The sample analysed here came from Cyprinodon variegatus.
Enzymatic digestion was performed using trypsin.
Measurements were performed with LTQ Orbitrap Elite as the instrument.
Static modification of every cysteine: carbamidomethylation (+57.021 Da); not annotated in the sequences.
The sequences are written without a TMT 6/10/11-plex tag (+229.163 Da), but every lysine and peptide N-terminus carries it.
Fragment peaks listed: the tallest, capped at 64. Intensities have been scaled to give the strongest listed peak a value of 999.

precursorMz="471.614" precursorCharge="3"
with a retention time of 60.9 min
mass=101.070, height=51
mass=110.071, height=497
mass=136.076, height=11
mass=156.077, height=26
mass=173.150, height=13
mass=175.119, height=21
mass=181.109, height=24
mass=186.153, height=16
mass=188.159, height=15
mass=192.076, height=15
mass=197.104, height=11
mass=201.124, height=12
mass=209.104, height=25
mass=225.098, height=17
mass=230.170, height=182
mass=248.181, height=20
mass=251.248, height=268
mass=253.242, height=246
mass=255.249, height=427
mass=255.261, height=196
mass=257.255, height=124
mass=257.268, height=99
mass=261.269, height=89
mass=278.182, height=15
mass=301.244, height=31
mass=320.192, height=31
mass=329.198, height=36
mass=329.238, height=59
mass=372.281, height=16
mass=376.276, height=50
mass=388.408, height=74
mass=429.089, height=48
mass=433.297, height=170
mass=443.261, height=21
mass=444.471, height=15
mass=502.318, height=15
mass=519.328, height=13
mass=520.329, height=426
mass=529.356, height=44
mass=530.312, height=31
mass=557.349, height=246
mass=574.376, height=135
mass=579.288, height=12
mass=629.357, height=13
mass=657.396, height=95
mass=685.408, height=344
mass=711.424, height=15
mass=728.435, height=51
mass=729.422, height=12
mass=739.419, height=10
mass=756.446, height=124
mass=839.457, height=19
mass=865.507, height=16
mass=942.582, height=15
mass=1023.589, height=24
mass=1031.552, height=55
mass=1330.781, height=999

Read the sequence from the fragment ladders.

From precursor m/z 471.614 and charge 3+, the neutral mass comes to 1411.820 Da.

y series from the C-terminal end, starting value H2O + H+ (19.018):
y1 376.276: +357.258 = K(+229.16)
y2 433.297: +57.021 = G
y3 520.329: +87.032 = S
Last y ion to whole peptide (MH+): 892.50 = an unresolved gap

The b-ion series, read from the N-terminus, with a start of 1.007 (one proton):
b1 329.238: +328.231 = V with the terminal +229.16
b3 557.349: +228.111 = possibly D + L/I, or E + V, or M + P
b4 685.408: +128.059 = Q
b5 756.446: +71.038 = A

Between the cleavages of b 756.446 and y 520.329, by the precursor mass: 137.06 = H

These steps get as far as V<228.111>QAHSGK, leaving the gaps open.

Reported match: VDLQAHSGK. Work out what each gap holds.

228.111: DL, 228.111 by calculation
Calculated mass 1411.819 Da; observed 1411.820 Da.

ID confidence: near certain
Annotated peaks: 101.070 Q immonium; 110.071 H immonium; 230.170 cleaved tag; 301.244 a1; 320.192 y4-18^2; 329.198 y4^2; 329.238 b1; 376.276 y1; 433.297 y2; 502.318 y3-18; 520.329 y3; 529.356 a3; 557.349 b3; 685.408 b4; 739.419 b5-17; 756.446 b5; 839.457 y6-17